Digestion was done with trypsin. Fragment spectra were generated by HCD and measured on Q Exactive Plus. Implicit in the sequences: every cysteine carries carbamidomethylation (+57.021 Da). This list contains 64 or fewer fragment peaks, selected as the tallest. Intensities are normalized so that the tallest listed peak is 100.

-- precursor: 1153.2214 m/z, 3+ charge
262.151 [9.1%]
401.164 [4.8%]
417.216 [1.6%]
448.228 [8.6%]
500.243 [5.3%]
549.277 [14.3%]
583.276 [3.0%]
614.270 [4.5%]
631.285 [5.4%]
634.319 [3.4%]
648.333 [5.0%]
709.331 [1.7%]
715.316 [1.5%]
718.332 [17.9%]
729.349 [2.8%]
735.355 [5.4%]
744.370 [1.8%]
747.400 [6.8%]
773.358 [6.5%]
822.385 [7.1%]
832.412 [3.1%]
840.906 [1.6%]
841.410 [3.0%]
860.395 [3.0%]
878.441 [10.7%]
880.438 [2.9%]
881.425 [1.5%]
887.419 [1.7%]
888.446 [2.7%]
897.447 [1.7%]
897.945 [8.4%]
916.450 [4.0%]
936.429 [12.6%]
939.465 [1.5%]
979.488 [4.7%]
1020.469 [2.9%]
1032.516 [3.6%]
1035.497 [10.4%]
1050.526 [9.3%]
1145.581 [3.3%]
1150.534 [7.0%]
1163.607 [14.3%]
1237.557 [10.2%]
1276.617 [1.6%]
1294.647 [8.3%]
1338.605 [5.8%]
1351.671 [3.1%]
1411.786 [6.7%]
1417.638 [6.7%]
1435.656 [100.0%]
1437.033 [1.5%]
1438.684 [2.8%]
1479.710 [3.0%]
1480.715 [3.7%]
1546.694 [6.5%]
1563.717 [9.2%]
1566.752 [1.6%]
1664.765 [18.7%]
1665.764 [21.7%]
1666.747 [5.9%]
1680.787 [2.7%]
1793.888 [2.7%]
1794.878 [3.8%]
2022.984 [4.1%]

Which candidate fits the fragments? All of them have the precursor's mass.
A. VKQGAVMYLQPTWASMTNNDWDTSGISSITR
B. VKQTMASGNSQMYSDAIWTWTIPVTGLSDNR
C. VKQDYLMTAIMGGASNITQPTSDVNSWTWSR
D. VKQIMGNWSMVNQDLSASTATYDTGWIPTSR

C: VKQDYLMTAIMGGASNITQPTSDVNSWTWSR. Matched b and y fragment ions: 1 for A, 1 for B, 28 for C and 4 for D.

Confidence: very strong
Peak assignments: y2 at 262.15 | int PTSD at 401.16 | int LMTA at 417.22 | y3 at 448.23 | y4 at 549.28 | b5 at 634.32 | y12-H2O²⁺ at 709.33 | y12²⁺ at 718.33 | y5 at 735.36 | b6 at 747.40 | y13-H2O²⁺ at 773.36 | y6 at 822.39 | b16²⁺ at 840.91 | b16²⁺ iso1 at 841.41 | b7 at 878.44 | b17-H2O²⁺ at 888.45 | b17²⁺ at 897.45 | y7 at 936.43 | b18-NH3²⁺ at 939.47 | b8 at 979.49 | b9-H2O at 1032.52 | y8 at 1035.50 | b9 at 1050.53 | y9 at 1150.53 | b10 at 1163.61 | y10 at 1237.56 | b11 at 1294.65 | y11 at 1338.61 | b12 at 1351.67 | y12-H2O at 1417.64 | y12 at 1435.66 | y13-NH3 at 1546.69 | y13 at 1563.72 | b15 at 1566.75 | y14 at 1664.77 | y14 iso1 at 1665.76 | b16 at 1680.79 | b17 at 1793.89 | b17 iso1 at 1794.88 | b19 at 2022.98